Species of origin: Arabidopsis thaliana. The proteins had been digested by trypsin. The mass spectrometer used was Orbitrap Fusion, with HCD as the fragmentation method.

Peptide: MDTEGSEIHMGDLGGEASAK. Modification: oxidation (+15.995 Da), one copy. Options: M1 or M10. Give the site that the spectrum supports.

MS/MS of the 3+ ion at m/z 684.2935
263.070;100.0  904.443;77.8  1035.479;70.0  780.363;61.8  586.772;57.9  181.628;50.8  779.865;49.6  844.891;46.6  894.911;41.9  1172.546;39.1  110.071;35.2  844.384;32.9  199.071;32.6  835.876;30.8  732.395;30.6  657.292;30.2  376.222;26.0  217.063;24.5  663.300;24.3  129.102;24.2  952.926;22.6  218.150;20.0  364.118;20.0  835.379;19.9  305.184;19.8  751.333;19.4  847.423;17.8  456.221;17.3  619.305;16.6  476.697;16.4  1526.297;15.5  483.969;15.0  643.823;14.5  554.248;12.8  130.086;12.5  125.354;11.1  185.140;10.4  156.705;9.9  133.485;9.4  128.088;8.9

So it is M1: M(ox)DTEGSEIHMGDLGGEASAK. The site that agrees with b2 at 263.070, y12(2+) at 586.772 and y11 at 1035.479 is M1 and not M10.

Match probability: 0.99
Marked peaks: 218.150: y2; 305.184: y3; 376.222: y4; 619.305: y7; 732.395: y8; 847.423: y9; 904.443: y10; 1035.479: y11; 1172.546: y12; 586.772: y12(2+); 779.865: y16(2+); 844.384: y17(2+); 894.911: y18(2+); 263.070: b2; 364.118: b3; 129.102: y1-18; 130.086: y1-17; 835.379: y17-18(2+); 835.876: y17-17(2+); 199.071: b2-64; 110.071: imm(H); 780.363: y16(2+) M+1; 844.891: y17(2+) M+1